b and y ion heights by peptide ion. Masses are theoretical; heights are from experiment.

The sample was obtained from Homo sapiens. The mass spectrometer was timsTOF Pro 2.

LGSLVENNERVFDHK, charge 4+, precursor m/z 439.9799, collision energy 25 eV
* 258.145 = 80 b3
* 284.172 = 81 y2
* 371.229 = 73 b4
* 399.199 = 70 y3
* 522.765 = 70 y8++
* 579.786 = 58 y9++
* 644.307 = 100 y10++
* 645.336 = 18 y5
* 693.842 = 59 y11++
* 750.384 = 70 y12++
* 930.479 = 47 y7
* 1158.565 = 36 y9

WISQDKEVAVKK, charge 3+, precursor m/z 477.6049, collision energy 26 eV
* 275.208 = 20 y2
* 374.276 = 18 y3
* 444.217 = 37 b7++
* 445.313 = 15 y4
* 522.806 = 32 y9++
* 529.269 = 31 b9++
* 544.382 = 25 y5
* 566.322 = 100 y10++
* 622.864 = 40 y11++
* 642.851 = 36 b11++
* 673.424 = 17 y6
* 758.383 = 14 b6
* 801.519 = 28 y7
* 916.546 = 28 y8
* 1131.637 = 16 y10

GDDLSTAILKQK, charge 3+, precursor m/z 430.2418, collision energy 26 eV
* 275.171 = 55 y2
* 288.083 = 71 b3
* 350.739 = 15 y6++
* 401.263 = 65 y7++
* 403.266 = 89 y3
* 501.321 = 68 y9++
* 516.350 = 65 y4
* 558.835 = 100 y10++
* 629.434 = 54 y5
* 700.472 = 66 y6
* 801.519 = 65 y7
* 888.551 = 59 y8

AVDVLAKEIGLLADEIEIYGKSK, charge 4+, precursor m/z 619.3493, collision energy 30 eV
* 286.140 = 51 b3
* 385.208 = 57 b4
* 498.292 = 69 b5
* 533.793 = 26 y9++
* 555.332 = 57 b11++
* 582.325 = 63 y5
* 591.306 = 94 y10++
* 626.825 = 61 y11++
* 683.367 = 100 y12++
* 695.409 = 54 y6
* 739.909 = 68 y13++
* 768.419 = 72 y14++
* 769.427 = 85 b15++
* 824.451 = 48 y7
* 824.961 = 56 y15++
* 826.467 = 49 b8
* 889.483 = 49 y16++
* 890.491 = 5 b17++
* 937.535 = 37 y8
* 939.551 = 74 b9
* 953.530 = 59 y17++
* 989.049 = 60 y18++
* 996.572 = 37 b10
* 1045.591 = 65 y19++
* 1066.578 = 15 y9
* 1181.605 = 37 y10
* 1252.642 = 33 y11
* 1293.778 = 12 b13
* 1365.726 = 18 y12

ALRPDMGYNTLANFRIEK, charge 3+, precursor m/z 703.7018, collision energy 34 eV
* 439.248 = 69 y7++
* 452.721 = 68 b8++
* 495.790 = 52 y8++
* 509.742 = 59 b9++
* 545.341 = 49 y4
* 553.309 = 35 b5
* 560.266 = 100 b10++
* 603.336 = 63 y10++
* 684.350 = 39 b6
* 692.409 = 26 y5
* 741.371 = 44 b7
* 778.898 = 19 y13++
* 806.452 = 51 y6
* 836.412 = 18 y14++
* 860.933 = 62 b15++
* 877.489 = 82 y7
* 884.938 = 47 y15++
* 904.435 = 39 b8
* 917.475 = 50 b16++
* 990.573 = 13 y8
* 1018.477 = 26 b9
* 1091.621 = 35 y9
* 1119.525 = 45 b10
* 1205.664 = 34 y10